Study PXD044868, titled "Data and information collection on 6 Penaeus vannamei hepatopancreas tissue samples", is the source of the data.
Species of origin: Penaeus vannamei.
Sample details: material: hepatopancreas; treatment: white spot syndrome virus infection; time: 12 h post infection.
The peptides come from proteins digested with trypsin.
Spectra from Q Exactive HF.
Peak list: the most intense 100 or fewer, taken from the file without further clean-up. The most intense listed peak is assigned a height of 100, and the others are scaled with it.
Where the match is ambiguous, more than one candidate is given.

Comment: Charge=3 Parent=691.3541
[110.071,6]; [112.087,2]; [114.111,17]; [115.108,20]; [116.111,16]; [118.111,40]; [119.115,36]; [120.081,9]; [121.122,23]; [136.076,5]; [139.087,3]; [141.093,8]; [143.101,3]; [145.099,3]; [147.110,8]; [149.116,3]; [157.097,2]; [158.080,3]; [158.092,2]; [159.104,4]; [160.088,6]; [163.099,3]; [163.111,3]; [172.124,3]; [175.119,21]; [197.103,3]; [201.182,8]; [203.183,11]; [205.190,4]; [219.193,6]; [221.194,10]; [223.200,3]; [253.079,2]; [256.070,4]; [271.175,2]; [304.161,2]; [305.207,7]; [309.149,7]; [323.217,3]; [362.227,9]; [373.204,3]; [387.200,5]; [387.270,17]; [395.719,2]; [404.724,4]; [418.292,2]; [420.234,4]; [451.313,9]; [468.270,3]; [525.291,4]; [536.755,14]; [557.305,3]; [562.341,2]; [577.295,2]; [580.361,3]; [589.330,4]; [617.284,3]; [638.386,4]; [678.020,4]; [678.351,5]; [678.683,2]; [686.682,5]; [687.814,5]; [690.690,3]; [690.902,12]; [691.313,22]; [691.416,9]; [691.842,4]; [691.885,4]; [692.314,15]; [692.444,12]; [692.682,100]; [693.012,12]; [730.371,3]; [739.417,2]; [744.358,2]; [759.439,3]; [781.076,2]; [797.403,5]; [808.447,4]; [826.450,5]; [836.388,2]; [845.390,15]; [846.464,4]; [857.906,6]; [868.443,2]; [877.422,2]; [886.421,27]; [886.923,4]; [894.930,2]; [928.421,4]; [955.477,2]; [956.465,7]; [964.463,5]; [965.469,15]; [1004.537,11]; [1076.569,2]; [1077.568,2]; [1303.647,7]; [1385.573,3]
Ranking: {"[+304.2054]-YGITSFGSSAGC[+57.0215]EK[+304.2054]": 0.90}
PTMs: an iTRAQ 8-plex tag on the N-terminus, carbamidomethylation on C12 and an iTRAQ 8-plex tag on K14; Formula: C76[13C]14H142N22[15N]2O29S; Intensity explained: 27%; Backbone bonds with an ion: 10 of 13; Specificity: one end was not made by the enzyme
Fragment assignments:
* 114.111 = reporter ion
* 115.108 = reporter ion
* 116.111 = reporter ion
* 118.111 = reporter ion
* 119.115 = reporter ion
* 121.122 = reporter ion
* 136.076 = imm(Y)
* 305.207 = whole tag
* 451.313 = y(1)
* 468.270 = b(1)
* 525.291 = b(2)
* 562.341 = y(2)-H2O
* 580.361 = y(2)
* 638.386 = b(3)
* 739.417 = b(4)
* 797.403 = y(4)
* 808.447 = b(5)-H2O
* 826.450 = b(5)
* 868.443 = y(5)
* 955.477 = y(6)